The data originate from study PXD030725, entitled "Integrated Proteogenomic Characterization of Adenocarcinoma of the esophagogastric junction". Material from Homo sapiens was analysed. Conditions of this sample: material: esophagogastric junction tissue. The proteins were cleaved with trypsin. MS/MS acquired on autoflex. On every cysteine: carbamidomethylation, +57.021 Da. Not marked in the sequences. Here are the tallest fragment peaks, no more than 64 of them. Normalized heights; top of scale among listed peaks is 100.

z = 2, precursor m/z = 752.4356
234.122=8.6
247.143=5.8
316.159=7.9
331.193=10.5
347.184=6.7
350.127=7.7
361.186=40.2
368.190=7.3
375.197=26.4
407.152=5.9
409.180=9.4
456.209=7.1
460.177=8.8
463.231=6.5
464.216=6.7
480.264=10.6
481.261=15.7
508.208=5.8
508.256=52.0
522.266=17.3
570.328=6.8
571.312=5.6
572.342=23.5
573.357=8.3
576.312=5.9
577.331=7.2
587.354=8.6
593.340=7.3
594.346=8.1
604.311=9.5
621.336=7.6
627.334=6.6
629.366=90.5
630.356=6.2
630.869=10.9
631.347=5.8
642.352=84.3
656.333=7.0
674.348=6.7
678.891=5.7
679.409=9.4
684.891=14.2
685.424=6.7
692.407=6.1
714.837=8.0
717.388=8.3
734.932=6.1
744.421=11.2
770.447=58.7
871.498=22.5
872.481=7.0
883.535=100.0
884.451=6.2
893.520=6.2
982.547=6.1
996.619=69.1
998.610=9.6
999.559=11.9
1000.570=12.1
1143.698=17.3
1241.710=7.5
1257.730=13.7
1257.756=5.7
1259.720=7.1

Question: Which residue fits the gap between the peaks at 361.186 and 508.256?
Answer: The match is phenylalanine (F): gap 147.070, residue mass 147.068.

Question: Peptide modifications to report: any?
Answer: No.

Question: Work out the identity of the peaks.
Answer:
  883.535 y7
  629.366 y10++
  642.352 y5
  996.619 y8
  770.447 y6
  508.256 b4
  361.186 b3
  572.342 y9++
  1143.698 y9
  1257.730 y10
  604.311 b5-NH3
  717.388 b6-NH3
  621.336 b5
  593.340 a5
  247.143 b2
  678.891 y11++

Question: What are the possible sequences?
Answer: {"FVNFILKPQLER": "99%"}

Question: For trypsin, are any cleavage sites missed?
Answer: Missed cleavages: none.

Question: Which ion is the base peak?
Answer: m/z: 883.535 | Ion: y7 | Description: the last 7 residues (LKPQLER), charge 1+

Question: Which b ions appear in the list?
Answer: b2, b3, b4 and b5.